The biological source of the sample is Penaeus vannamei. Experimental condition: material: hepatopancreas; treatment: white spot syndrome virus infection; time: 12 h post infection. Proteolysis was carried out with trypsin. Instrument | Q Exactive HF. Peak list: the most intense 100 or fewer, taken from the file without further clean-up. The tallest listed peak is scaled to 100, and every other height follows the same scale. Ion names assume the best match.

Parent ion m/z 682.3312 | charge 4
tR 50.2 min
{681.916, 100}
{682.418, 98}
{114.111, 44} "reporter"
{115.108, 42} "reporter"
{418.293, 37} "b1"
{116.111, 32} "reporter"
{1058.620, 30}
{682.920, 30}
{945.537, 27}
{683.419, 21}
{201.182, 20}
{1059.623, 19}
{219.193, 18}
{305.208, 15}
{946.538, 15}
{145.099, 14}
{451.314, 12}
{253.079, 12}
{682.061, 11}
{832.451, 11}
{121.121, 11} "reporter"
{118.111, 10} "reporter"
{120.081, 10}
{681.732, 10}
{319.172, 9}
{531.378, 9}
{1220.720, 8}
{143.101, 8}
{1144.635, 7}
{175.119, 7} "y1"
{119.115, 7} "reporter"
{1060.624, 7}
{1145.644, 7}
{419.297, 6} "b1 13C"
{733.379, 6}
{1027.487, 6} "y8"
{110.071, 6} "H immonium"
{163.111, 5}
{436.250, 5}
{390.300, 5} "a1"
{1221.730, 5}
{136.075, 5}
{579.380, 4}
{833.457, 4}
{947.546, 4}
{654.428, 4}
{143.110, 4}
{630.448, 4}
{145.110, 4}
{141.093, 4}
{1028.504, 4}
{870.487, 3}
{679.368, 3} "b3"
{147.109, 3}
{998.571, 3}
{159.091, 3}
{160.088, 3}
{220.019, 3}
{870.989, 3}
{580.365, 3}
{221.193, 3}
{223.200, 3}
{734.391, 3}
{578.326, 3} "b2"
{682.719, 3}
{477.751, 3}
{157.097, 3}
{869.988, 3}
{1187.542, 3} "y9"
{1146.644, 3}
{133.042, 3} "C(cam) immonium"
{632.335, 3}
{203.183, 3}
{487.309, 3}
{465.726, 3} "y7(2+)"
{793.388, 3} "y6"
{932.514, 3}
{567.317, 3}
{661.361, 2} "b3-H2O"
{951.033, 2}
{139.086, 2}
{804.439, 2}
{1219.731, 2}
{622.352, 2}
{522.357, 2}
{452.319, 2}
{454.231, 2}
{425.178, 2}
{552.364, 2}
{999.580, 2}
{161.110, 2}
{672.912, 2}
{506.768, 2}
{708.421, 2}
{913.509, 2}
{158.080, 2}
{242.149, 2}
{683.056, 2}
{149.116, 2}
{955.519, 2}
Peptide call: (itraq8)-LC(cam)TPPTMSSFLC(cam)PHEEVFNR
Reliability: high, 90%
Next best: nothing close
Modified residues: an iTRAQ 8-plex tag on the N-terminus, carbamidomethylation on C2 and carbamidomethylation on C12 | Calculated mass: 2725.2969 Da | Precursor error: -0.4 ppm | Cleavages seen: 8 of 19 | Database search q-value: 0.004